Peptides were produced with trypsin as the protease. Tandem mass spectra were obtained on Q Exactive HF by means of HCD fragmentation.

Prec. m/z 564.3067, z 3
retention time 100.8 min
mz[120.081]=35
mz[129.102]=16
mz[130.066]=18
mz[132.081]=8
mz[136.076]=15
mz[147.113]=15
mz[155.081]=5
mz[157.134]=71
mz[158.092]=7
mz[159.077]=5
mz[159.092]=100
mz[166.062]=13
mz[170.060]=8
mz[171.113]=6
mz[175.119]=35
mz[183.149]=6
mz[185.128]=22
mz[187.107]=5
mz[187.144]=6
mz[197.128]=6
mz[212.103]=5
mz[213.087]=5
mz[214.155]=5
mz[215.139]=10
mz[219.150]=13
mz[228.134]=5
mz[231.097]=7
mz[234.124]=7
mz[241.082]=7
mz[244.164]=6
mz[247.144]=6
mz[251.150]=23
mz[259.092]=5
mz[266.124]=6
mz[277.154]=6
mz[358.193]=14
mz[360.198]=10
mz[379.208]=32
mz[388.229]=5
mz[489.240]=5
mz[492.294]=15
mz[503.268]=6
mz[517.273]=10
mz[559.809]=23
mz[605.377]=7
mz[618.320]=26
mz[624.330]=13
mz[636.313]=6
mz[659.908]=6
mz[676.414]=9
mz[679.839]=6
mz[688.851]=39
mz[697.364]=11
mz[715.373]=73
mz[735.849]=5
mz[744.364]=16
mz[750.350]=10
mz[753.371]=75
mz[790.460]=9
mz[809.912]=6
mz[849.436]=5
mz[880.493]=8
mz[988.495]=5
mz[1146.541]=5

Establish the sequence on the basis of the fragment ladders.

Given a precursor m/z of 564.3067 and a charge of 3+, the neutral mass equals 1689.898 Da.

From a start of water plus a proton (19.018), the y ions read from the C-terminal end:
y1 175.119: +156.101 = R
y3 388.229: +213.110 = a gap, perhaps G + R, or N + V
y4 517.273: +129.044 = E
y5 618.320: +101.047 = T
y6 715.373: +97.053 = P
Last y ion to MH+: 975.53 = a gap that this step does not resolve

Series: b; read from: N-terminus; start: a proton (1.007):
b2 251.150: +250.143 = a gap, perhaps H + L/I
b3 379.208: +128.058 = Q
b4 492.294: +113.086 = L/I
b5 605.377: +113.083 = L/I
b6 676.414: +71.037 = A
b7 790.460: +114.046 = N

Between the cleavages of b 790.460 and y 715.373, by the precursor mass: 186.08 = W

Reading, N- to C-terminus: <gap 250.143>QLLANWPTE<gap 213.110>R (unresolved stretches are given as masses). Mass does not tell L from I, so L stands for either.

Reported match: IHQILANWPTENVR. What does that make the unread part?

250.143 Da is IH, whose residues add up to 250.143.
213.110 Da is NV, whose residues add up to 213.111.
Peptide mass: 1689.895 Da (calculated).

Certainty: 0.99
Peaks accounted for: 158.092 y1-NH3 | 159.092 Imm-W | 175.119 y1 | 251.150 b2 | 358.193 y6++ | 379.208 b3 | 388.229 y3 | 492.294 b4 | 517.273 y4 | 605.377 b5 | 618.320 y5 | 676.414 b6 | 697.364 y6-H2O | 715.373 y6 | 790.460 b7
Probable co-eluting peptide: ALEEELRVNFENAR (3+, m/z 563.96): 185.128 b2 | 360.198 y3 | 489.240 y4 | 636.313 y5 | 750.350 y6